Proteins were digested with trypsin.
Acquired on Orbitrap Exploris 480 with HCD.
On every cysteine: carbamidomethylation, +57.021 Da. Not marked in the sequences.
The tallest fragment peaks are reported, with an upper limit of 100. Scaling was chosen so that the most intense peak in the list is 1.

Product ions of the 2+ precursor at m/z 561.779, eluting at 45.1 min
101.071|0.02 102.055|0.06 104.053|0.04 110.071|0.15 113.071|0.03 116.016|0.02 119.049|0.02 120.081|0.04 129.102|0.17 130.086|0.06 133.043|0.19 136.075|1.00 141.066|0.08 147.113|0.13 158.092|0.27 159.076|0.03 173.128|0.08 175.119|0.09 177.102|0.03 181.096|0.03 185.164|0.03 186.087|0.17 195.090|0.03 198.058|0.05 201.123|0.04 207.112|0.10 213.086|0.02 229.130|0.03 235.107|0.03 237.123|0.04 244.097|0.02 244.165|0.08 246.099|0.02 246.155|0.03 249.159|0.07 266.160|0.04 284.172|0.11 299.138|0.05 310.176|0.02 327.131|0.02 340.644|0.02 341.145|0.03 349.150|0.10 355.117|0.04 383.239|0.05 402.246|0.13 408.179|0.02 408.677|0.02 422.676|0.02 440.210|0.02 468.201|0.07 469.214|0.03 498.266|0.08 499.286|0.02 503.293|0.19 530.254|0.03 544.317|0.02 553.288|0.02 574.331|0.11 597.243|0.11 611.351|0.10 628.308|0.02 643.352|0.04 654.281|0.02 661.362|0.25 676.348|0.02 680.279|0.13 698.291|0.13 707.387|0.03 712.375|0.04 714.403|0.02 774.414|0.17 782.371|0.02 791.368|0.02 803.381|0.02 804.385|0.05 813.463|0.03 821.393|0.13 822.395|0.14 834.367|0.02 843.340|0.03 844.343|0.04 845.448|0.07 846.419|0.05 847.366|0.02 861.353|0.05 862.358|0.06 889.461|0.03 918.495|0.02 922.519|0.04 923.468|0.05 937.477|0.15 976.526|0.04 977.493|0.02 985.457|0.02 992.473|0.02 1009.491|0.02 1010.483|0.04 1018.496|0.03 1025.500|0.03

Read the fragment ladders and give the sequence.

Precursor m/z 561.779 at 2+ works out to 1121.543 Da neutral mass.

From a start of water plus a proton (19.018), the y ions read from the C-terminal end:
y1 147.113: +128.095 = K
y2 284.172: +137.059 = H
y3 383.239: +99.067 = V
y4 498.266: +115.027 = D
y5 611.351: +113.085 = L/I
y6 774.414: +163.063 = Y
y7 937.477: +163.063 = Y
How far from the last y ion to MH+? 185.07 = a gap (could be A + N, or G + Q, in either order)

The b series goes from the N-terminus, and its starting value is a proton (1.007):
b2 186.087: +185.080 = a gap (could be A + N, or G + Q, in either order)
b3 349.150: +163.063 = Y

That gives (185.080 Da)YYLDVHK; these steps do not settle the rest. Read L as L or I.

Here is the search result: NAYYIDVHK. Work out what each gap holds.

185.080 Da is NA, whose residues add up to 185.080.
The peptide's calculated mass is 1121.551 Da.

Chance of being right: 99%
Ion assignments:
m/z 147.11: y1
m/z 284.17: y2
m/z 383.24: y3
m/z 498.27: y4
m/z 611.35: y5
m/z 774.41: y6
m/z 937.48: y7
m/z 186.09: b2
m/z 349.15: b3
m/z 129.10: y1-H2O
m/z 130.09: y1-NH3
m/z 266.16: y2-H2O
m/z 158.09: a2
m/z 110.07: imm H
m/z 136.08: imm Y